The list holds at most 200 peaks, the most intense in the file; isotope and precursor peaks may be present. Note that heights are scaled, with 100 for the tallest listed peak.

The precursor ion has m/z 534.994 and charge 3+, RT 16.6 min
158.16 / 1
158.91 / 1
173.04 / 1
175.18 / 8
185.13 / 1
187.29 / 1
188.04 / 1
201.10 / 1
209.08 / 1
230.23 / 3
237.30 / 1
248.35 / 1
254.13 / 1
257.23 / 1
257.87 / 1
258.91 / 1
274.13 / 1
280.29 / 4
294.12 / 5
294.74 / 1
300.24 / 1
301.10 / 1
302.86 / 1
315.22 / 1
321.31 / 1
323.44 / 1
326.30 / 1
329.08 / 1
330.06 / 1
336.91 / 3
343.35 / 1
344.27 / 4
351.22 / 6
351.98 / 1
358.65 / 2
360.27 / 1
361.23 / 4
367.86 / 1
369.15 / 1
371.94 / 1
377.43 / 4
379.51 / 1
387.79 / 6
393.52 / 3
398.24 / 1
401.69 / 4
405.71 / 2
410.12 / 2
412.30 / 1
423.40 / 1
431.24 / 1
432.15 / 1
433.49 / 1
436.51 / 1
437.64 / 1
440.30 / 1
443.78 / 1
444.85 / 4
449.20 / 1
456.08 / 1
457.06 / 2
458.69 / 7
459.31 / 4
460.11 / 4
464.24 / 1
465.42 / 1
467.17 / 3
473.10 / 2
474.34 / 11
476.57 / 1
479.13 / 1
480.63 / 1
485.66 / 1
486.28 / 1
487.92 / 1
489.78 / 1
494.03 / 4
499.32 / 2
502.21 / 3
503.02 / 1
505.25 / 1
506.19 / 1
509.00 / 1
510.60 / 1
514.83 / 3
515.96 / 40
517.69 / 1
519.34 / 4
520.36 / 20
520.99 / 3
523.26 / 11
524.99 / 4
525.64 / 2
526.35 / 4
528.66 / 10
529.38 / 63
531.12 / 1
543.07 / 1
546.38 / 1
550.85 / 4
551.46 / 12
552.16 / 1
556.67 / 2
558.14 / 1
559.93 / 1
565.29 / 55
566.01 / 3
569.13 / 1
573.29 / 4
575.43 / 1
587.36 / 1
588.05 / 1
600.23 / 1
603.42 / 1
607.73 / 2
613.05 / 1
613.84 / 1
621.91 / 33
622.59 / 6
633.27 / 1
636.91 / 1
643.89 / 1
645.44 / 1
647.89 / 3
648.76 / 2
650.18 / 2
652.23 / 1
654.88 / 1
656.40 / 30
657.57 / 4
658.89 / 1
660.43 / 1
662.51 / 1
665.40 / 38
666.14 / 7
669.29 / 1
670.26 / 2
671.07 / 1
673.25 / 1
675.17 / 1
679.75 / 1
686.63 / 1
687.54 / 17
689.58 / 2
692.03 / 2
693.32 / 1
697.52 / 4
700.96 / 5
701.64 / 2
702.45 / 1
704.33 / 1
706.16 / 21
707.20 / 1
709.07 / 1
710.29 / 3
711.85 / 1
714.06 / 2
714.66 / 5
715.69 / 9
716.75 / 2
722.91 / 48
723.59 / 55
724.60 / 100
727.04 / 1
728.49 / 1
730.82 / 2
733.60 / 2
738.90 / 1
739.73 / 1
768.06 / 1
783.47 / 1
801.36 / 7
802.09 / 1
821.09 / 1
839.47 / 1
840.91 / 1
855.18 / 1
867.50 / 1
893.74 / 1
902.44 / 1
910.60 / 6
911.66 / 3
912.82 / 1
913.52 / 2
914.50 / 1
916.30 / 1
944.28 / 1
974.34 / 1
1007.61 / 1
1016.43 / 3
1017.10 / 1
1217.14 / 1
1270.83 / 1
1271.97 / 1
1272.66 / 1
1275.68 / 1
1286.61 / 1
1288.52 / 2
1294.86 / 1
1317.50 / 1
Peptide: [TMT6plex]-K[TMT6plex]NTNNVISVR (near certain, 99%)
Modified residues: a TMT 6/10/11-plex tag on the N-terminus and a TMT 6/10/11-plex tag on K1; Molecular formula: C63[13C]8H125N19[15N]2O20; Theoretical neutral mass: 1601.9619 Da; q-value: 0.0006; Protein's organism: Mus musculus; Residues the ladder does not order: K1-T3
Matched peaks:
175.18 → y_1
361.23 → y_3
474.34 → y_4
573.29 → y_5
687.54 → y_6
801.36 → y_7
515.96 → b_5^2
565.29 → b_6^2
621.91 → b_7^2
665.40 → b_8^2
656.40 → b_8-H2O^2
706.16 → b_9-H2O^2
529.38 → parent-H2O^3

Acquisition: Species in the dataset: Homo sapiens and Mus musculus. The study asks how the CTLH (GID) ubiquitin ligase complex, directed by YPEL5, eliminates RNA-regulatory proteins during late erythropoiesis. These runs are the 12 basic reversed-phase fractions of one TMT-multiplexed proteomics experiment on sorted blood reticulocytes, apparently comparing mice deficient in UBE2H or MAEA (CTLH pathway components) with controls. Sorted reticulocytes lysed in urea, reduced/alkylated, chloroform-methanol precipitated, Trypsin/LysC digested, TMT labeled, pooled, basic pH reversed-phase fractionated (12 fractions), nanoLC on Accucore C18, Orbitrap Lumos/Ascend with FAIMS in SPS-MS3 mode. Conditions of this sample: material: sorted blood reticulocytes; method: TMT multiplexed, SPS-MS3 with FAIMS; fraction: BPRP fraction 01. Protein digestion was performed with trypsin. Fragmentation type: CID. Expect fragment mass errors of up to 0.5 m/z.